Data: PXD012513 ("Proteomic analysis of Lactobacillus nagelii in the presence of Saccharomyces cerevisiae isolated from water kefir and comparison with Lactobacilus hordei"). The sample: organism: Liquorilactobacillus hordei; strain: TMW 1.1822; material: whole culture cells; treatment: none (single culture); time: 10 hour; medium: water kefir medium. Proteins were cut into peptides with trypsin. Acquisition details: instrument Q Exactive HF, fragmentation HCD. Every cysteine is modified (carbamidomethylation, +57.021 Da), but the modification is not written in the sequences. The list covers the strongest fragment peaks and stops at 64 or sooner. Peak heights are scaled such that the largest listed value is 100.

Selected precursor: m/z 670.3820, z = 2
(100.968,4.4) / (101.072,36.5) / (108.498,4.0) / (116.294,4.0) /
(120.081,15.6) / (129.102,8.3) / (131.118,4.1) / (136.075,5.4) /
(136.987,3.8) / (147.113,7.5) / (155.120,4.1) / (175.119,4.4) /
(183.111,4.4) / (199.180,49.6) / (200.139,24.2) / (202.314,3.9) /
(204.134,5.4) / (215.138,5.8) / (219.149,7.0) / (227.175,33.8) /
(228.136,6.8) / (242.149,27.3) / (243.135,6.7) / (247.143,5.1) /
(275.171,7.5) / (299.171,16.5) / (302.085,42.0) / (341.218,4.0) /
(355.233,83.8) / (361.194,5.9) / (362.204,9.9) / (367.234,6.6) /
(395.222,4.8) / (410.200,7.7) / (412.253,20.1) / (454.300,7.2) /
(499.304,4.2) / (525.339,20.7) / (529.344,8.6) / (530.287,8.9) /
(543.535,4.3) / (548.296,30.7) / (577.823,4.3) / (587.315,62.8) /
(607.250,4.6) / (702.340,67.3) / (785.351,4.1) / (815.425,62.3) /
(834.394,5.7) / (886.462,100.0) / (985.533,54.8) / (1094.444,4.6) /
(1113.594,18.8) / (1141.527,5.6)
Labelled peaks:
- 147.113: y1+
- 204.134: y2+
- 275.171: y3+
- 362.204: y4+
- 530.287: y6+
- 587.315: y7+
- 702.340: y8+
- 815.425: y9+
- 886.462: y10+
- 985.533: y11+
- 1113.594: y12+
- 227.175: b2+
- 355.233: b3+
- 454.300: b4+
- 525.339: b5+
- 129.102: y1-H2O+
- 548.296: y12-H2O++
- 199.180: a2+
- 200.139: int QV-CO
- 228.136: int QV
- 242.149: int LQ
- 299.171: int QVA
- 341.218: int LQV
- 412.253: int LQVA
- 101.072: imm Q
Sequences that fit:
  LLQVAIDGPASAGK - very strong
PTMs: none; Elemental formula: C59H102N16O19; Monoisotopic mass: 1338.7507 Da; Precursor mass error: -0.9 ppm; Explained intensity: 80%; Cleavages seen: 11 of 13; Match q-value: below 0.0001; From protein: Cytidylate kinase (cmk, A0A3Q8CYL3); Location: 4-17; Organism: Liquorilactobacillus hordei; Precursor neutral mass: 1338.749 Da